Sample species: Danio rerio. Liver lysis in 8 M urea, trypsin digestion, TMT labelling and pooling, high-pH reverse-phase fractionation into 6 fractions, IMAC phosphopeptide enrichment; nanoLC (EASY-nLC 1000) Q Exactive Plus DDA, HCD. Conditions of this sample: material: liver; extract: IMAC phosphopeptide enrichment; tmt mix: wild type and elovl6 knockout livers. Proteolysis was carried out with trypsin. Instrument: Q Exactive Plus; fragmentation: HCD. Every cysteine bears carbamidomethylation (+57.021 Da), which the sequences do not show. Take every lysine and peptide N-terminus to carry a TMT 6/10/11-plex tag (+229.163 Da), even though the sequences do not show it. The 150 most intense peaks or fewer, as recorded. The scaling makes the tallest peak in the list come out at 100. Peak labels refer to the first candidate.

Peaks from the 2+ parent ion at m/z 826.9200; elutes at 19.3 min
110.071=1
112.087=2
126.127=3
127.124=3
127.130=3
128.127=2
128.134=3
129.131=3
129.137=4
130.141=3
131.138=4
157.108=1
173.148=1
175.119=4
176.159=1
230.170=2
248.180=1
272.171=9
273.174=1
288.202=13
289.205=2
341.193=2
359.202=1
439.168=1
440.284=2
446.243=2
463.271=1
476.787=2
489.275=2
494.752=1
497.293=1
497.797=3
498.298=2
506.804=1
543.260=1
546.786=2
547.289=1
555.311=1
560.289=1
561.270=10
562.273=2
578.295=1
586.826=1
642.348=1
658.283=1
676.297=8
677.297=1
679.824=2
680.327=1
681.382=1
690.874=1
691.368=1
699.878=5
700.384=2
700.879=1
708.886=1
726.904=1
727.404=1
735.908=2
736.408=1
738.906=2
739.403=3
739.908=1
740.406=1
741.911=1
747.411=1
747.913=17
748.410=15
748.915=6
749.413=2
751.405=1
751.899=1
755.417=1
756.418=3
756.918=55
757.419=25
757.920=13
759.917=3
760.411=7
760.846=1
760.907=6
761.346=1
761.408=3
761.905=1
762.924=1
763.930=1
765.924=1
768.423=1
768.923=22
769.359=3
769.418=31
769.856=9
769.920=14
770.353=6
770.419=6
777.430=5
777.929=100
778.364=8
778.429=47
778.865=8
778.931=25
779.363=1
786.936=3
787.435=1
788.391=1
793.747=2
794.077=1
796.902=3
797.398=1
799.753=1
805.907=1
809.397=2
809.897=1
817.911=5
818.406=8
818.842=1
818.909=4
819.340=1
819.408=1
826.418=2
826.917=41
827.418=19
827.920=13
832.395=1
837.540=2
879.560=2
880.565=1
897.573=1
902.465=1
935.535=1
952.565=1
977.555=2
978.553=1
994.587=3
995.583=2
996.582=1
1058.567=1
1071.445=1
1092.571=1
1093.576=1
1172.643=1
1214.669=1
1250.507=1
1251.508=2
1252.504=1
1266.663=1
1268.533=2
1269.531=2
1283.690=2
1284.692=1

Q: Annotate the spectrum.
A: [(112.087, "immonium R-NH3"), (126.127, "reporter ion"), (127.124, "reporter ion"), (127.130, "reporter ion"), (128.127, "reporter ion"), (128.134, "reporter ion"), (129.131, "reporter ion"), (129.137, "reporter ion"), (130.141, "reporter ion"), (131.138, "reporter ion"), (157.108, "y1-H2O"), (175.119, "y1"), (230.170, "tag ion"), (272.171, "y2"), (273.174, "y2 isotope"), (341.193, "y3-H3PO4"), (439.168, "y3"), (440.284, "y7-H3PO4++"), (446.243, "b2"), (489.275, "y7++"), (497.293, "y4-H3PO4"), (497.797, "y8-H3PO4++"), (498.298, "y8-H3PO4++ isotope"), (543.260, "b3-H2O"), (546.786, "y8++"), (547.289, "y8++ isotope"), (555.311, "y9-H3PO4++"), (561.270, "b3"), (562.273, "b3 isotope"), (642.348, "b9-H3PO4++"), (658.283, "b4-H2O"), (676.297, "b4"), (677.297, "b4 isotope"), (690.874, "b10-H3PO4++"), (777.929, "prec-H3PO4++"), (778.429, "prec-H3PO4++ isotope"), (778.931, "prec-H3PO4++ 2nd isotope"), (817.911, "prec-H2O++"), (818.406, "prec-NH3++"), (818.909, "prec-NH3++ isotope"), (819.408, "prec-NH3++ 2nd isotope"), (826.917, "prec++"), (827.418, "prec++ isotope"), (827.920, "prec++ 2nd isotope"), (879.560, "y7-H3PO4"), (880.565, "y7-H3PO4 isotope"), (902.465, "b6"), (994.587, "y8-H3PO4"), (995.583, "y8-H3PO4 isotope"), (996.582, "y8-H3PO4 2nd isotope"), (1058.567, "b7"), (1092.571, "y8"), (1093.576, "y8 isotope"), (1214.669, "b8"), (1283.690, "b9-H3PO4"), (1284.692, "b9-H3PO4 isotope")]

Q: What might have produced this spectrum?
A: SEDDILRRS(ph)PR - 0.99

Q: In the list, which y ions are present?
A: y1, y2, y3, y7 and y8.